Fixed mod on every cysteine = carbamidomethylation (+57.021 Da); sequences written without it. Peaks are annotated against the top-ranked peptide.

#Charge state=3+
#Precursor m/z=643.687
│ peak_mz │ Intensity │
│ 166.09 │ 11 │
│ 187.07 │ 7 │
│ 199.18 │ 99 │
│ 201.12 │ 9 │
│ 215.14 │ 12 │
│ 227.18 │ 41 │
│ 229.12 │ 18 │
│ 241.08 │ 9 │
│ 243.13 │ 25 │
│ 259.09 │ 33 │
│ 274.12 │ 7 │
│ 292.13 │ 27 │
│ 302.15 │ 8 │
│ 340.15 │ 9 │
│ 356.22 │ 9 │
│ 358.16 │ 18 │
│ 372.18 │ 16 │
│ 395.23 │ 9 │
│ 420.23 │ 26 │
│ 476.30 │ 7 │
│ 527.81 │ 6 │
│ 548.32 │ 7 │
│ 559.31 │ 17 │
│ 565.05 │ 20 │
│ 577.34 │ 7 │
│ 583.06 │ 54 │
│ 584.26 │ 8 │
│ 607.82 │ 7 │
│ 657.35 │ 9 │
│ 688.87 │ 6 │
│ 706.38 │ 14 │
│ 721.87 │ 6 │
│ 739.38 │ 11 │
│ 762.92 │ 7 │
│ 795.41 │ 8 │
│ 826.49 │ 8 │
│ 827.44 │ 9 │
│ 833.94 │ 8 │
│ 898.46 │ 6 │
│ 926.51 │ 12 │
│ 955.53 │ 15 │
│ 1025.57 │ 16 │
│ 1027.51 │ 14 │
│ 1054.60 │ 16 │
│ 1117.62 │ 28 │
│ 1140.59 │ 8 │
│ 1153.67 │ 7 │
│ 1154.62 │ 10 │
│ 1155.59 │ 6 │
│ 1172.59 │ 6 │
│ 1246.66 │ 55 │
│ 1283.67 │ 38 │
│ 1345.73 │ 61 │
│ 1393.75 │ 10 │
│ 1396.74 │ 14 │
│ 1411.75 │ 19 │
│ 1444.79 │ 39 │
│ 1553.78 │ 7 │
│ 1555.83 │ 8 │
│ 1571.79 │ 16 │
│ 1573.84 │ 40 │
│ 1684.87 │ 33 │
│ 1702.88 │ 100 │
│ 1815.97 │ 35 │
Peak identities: 292.13 = y2 +CL | 420.23 = y3 +K | 548.32 = y4 +K | 1117.62 = y9 | 559.31 = y9^2 | 1246.66 = y10 +E | 1345.73 = y11 +V | 1444.79 = y12 +V | 1573.84 = y13 +E | 1702.88 = y14 +E | 1815.97 = y15 +L | 227.18 = b2 +IL | 356.22 = b3 +E | 274.12 = y2-H2O | 1555.83 = y13-H2O | 1684.87 = y14-H2O | 199.18 = a2 | 187.07 = internal EG | 201.12 = internal EV-CO | 215.14 = internal LE-CO | 229.12 = internal EV | 241.08 = internal EE-H2O | 243.13 = internal LE | 259.09 = internal EE | 340.15 = internal EEV-H2O | 358.16 = internal EEV | 372.18 = internal LEE
Call: ILEEVVEGLRDQKKCL
How sure: 0.99
Formula: C83H145N23O27S
Calculated mass: 1928.0401 Da
Matched intensity: 64%
From protein: Synaptonemal complex protein 4 (syp-4, Q9N5K3)
Position in protein: 180-195
Peptide ends: one end was not made by the enzyme

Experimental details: The origin of the sample is Caenorhabditis elegans. Experimental condition: strain: syp-4::ha(ie29); gfp::cosa-1(meIs8); genotype: HA-tagged SYP-4, GFP-tagged COSA-1; material: meiotic nuclei from germline; time: young adult (48 hours after L1); medium: peptone-enriched nematode growth medium with E. coli OP50; treatment: bait: anti-HA antibody (SYP-4::HA); extract: anti-HA immunoprecipitation, in-gel digestion. Proteins were digested with chymotrypsin.